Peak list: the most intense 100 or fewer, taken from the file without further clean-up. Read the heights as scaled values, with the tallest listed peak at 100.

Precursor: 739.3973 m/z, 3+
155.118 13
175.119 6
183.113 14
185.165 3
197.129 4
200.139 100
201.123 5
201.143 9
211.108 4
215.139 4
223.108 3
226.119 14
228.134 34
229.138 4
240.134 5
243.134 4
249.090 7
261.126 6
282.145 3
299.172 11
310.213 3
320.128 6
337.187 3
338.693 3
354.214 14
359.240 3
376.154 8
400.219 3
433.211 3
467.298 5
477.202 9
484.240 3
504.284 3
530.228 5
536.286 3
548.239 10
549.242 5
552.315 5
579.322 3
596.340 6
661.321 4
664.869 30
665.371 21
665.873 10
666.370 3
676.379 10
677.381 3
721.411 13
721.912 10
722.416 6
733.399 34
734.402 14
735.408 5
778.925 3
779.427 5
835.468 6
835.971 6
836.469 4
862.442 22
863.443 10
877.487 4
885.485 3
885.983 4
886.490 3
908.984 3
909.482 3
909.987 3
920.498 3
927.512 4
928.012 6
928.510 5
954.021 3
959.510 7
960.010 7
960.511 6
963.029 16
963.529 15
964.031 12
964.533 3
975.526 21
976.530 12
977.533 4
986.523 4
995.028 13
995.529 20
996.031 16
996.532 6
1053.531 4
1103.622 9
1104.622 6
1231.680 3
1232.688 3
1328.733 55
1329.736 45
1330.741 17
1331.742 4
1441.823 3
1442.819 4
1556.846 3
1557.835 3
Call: NIATM[Oxidation]LDIPQKLEGPGYALR
Est. probability: 99%
Other possibilities: none
Modified residues: oxidation on M5 | Calculated monoisotopic mass: 2215.1671 Da | Precursor mass error: +1.3 ppm | Intensity explained: 88% | Cleavages seen: 16 of 19 | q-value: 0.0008 | Protein: Methyl-coenzyme M reductase I subunit beta (mcrB, O27236) | Position in protein: 174-193 | Termini: one end was not made by the enzyme
Assignments: 175.119 -> y1+ | 200.139 -> a2+ | 201.143 -> a2+ isotope | 211.108 -> b2-NH3+ | 215.139 -> int LE-CO | 226.119 -> int PQ | 228.134 -> b2+ | 229.138 -> b2+ isotope | 243.134 -> int LE | 249.090 -> int TM[Oxidation] | 261.126 -> int M[Oxidation]L | 282.145 -> b3-NH3+ | 299.172 -> b3+ | 320.128 -> int ATM[Oxidation] | 338.693 -> y6++ | 354.214 -> int PQK | 359.240 -> y3+ | 376.154 -> int M[Oxidation]LD | 400.219 -> b4+ | 433.211 -> int IATM[Oxidation] | 467.298 -> int IPQK | 477.202 -> int TM[Oxidation]LD | 530.228 -> b5-NH3+ | 552.315 -> y10++ | 579.322 -> y5+ | 596.340 -> b6-CH4SO+ | 664.869 -> y12++ | 665.371 -> y12++ isotope | 665.873 -> y12++ 2nd isotope | 666.370 -> y12++ 3rd isotope | 676.379 -> y6+ | 677.381 -> y6+ isotope | 721.411 -> y13++ | 721.912 -> y13++ isotope | 722.416 -> y13++ 2nd isotope | 733.399 -> y7+ | 734.402 -> y7+ isotope | 735.408 -> y7+ 2nd isotope | 778.925 -> y14++ | 779.427 -> y14++ isotope | 835.468 -> y15++ | 835.971 -> y15++ isotope | 836.469 -> y15++ 2nd isotope | 862.442 -> y8+ | 863.443 -> y8+ isotope | 908.984 -> y16++ | 909.482 -> y16++ isotope | 909.987 -> y16++ 2nd isotope | 927.512 -> y17-CH4SO++ | 928.012 -> y17-CH4SO++ isotope | 928.510 -> y17-CH4SO++ 2nd isotope | 959.510 -> y17++ | 960.010 -> y17++ isotope | 960.511 -> y17++ 2nd isotope | 963.029 -> y18-CH4SO++ | 963.529 -> y18-CH4SO++ isotope | 964.031 -> y18-CH4SO++ 2nd isotope | 964.533 -> y18-CH4SO++ 3rd isotope | 975.526 -> y9+ | 976.530 -> y9+ isotope | 977.533 -> y9+ 2nd isotope | 986.523 -> y18-NH3++ | 995.028 -> y18++ | 995.529 -> y18++ isotope | 996.031 -> y18++ 2nd isotope | 996.532 -> y18++ 3rd isotope | 1103.622 -> y10+ | 1104.622 -> y10+ isotope | 1231.680 -> y11+ | 1232.688 -> y11+ isotope | 1328.733 -> y12+ | 1329.736 -> y12+ isotope | 1330.741 -> y12+ 2nd isotope | 1331.742 -> y12+ 3rd isotope | 1441.823 -> y13+ | 1442.819 -> y13+ isotope | 1556.846 -> y14+

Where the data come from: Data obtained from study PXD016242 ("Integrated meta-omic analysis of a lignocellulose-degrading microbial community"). Recorded for this sample: organism: SEM1b microbial consortium (Ruminiclostridium thermocellum, Coprothermobacter proteolyticus, Methanothermobacter thermautotrophicus and others); material: cells from culture; medium: spruce cellulose medium; time: 38 h. Digest: trypsin. Acquisition: HCD on Q Exactive.